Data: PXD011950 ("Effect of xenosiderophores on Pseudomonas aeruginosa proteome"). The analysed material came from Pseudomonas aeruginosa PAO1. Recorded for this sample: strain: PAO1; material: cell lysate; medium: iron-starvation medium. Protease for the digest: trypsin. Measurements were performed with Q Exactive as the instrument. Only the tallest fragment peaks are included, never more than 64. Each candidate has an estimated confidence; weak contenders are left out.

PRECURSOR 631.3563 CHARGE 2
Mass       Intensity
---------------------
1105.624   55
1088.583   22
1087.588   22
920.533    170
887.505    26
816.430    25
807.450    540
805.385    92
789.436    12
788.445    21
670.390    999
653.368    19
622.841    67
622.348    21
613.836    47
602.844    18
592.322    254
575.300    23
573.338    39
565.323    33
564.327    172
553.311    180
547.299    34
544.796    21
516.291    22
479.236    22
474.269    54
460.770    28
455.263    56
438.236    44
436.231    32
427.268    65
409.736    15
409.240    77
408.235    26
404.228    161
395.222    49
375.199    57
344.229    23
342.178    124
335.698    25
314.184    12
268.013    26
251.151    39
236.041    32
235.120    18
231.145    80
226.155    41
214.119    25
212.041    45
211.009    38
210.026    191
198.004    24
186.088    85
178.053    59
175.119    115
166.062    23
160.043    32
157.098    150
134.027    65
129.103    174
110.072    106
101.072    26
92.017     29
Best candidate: GVGQIHPVVAER
Reliability: very high
Modifications: none; Calculated monoisotopic mass: 1260.6939 Da; Source protein: 5-aminovalerate aminotransferase DavT (davT, Q9I6M4); Position in protein: 19-30
Peak assignments:
y6+: 670.390
y7+: 807.450
b6+: 592.322
y10++: 553.311
a2+: 129.103
a6+: 564.327
y8+: 920.533
y7++: 404.228
b2+: 157.098
b4+: 342.178
y1+: 175.119
immonium H: 110.072
int GQ: 186.088
precursor-NH3++: 622.841
a5+: 427.268
y3+: 375.199
b5+: 455.263
y10+: 1105.624
y4+: 474.269
y7-H2O++: 395.222
b5-NH3+: 438.236
y5+: 573.338
int IH: 251.151
int GQIH: 436.231
y8++: 460.770
immonium Q: 101.072
b9+: 887.505
y6++: 335.698
b3+: 214.119
b6-NH3+: 575.300
y10-NH3+: 1088.583
y9-NH3++: 516.291
b11+: 1087.588
b8+: 788.445
y10-NH3++: 544.796
precursor-H2O++: 622.348
y6-NH3+: 653.368
int HP: 235.120
y11++: 602.844
a4+: 314.184
y7-H2O+: 789.436